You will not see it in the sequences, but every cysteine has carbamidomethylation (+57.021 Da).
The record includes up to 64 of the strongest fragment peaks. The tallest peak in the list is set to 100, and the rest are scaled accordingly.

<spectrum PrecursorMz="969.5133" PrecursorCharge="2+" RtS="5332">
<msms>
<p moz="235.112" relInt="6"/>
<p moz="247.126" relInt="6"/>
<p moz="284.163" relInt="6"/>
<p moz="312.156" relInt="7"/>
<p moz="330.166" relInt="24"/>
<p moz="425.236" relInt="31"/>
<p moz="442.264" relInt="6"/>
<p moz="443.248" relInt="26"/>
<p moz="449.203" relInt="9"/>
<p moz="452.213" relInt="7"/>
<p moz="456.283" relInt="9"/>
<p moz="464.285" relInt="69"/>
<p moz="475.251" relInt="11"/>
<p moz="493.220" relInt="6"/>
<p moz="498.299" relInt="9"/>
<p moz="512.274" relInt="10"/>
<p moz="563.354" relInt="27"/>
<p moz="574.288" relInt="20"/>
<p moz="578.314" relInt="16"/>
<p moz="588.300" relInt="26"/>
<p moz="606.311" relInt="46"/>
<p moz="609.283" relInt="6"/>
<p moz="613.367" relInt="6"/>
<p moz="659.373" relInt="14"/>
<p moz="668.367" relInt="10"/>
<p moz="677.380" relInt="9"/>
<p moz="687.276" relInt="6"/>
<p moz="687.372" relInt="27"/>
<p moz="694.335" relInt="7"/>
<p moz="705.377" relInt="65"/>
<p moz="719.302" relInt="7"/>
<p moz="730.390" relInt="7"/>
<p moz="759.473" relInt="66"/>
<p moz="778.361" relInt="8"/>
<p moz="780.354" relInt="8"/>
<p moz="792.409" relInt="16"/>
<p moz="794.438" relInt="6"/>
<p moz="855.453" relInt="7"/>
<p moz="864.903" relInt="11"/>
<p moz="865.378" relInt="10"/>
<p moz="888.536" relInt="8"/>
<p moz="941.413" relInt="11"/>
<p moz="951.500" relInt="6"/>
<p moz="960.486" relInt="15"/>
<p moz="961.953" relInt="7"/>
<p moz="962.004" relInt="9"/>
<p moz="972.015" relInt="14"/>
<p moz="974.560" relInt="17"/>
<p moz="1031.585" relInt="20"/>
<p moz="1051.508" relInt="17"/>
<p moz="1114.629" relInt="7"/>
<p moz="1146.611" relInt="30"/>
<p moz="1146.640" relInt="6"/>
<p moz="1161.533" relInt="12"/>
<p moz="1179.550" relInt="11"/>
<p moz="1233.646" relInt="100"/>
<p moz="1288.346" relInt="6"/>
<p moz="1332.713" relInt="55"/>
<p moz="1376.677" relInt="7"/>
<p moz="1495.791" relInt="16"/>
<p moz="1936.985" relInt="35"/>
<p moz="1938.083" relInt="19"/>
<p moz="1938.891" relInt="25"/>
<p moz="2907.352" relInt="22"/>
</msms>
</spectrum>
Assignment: DLTLYVSDGSQPVVGLFK
How sure: very high
PTMs: none
Formula: C89H140N20O28
Explained intensity: 63%
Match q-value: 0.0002
Order not shown by the fragments: D1-L2, S10-Q11, P12-V13, G15-K18
Ion assignments:
312.156: b3-H2O
330.166: b3
425.236: b4-H2O
443.248: b4
464.285: y4
563.354: y5
578.314: a5
588.300: b5-H2O
606.311: b5
613.367: internal-PVVGLF
677.380: a6
687.372: b6-H2O
705.377: b6
759.473: y7
792.409: b7
855.453: y16++
974.560: y9
1031.585: y10
1146.611: y11
1161.533: b11-H2O
1179.550: b11
1233.646: y12
1332.713: y13
1495.791: y14

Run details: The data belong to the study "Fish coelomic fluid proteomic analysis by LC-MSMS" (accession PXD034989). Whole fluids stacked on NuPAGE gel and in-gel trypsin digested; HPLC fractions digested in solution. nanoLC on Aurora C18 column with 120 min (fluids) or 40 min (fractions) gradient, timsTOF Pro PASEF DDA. Digest: trypsin. Instrument used: timsTOF Pro.